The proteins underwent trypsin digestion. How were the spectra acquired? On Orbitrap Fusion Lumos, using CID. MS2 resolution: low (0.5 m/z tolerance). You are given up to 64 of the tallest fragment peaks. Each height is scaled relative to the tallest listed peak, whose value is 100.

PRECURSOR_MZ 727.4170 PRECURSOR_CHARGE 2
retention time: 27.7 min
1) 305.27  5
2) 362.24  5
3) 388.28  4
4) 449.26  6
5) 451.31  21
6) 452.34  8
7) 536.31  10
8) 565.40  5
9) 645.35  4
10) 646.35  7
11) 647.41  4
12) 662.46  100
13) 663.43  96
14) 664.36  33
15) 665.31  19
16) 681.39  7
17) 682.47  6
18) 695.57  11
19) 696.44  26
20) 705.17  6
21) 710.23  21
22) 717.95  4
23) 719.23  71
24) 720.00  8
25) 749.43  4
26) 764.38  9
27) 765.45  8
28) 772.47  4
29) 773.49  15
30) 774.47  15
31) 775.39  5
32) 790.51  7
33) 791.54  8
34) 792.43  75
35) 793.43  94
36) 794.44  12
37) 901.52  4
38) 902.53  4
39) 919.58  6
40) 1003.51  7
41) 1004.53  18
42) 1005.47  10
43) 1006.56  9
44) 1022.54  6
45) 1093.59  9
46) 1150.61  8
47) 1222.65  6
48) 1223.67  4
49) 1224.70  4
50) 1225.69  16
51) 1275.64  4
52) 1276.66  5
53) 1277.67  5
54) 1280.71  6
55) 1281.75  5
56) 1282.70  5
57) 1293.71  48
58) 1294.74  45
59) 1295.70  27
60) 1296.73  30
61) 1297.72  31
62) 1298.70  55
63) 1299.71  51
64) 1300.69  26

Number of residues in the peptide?
8 residues.

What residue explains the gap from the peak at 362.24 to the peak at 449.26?
The gap amounts to 87.02; the matching residue is serine (S) at residue mass 87.03.

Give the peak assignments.
y1 +K[TMTpro] = 451.31, y2 +N = 565.40, y3 +P = 662.46, y4 +Q = 790.51, b1 +[TMTpro]-G = 362.24, b2 +S = 449.26, b3 +S = 536.31, b5 +QQ = 792.43, b7 +PN = 1003.51, y3-NH3 = 645.35, y4-H2O = 772.47, y4-NH3 = 773.49, y5-NH3 = 901.52, b4-H2O = 646.35, a5 = 764.38, parent-NH3 2+ = 719.23, y1 M+1 = 452.34

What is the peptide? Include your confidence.
[TMTpro]-GSSQQPNK[TMTpro]
How sure: 0.99
Competing matches: none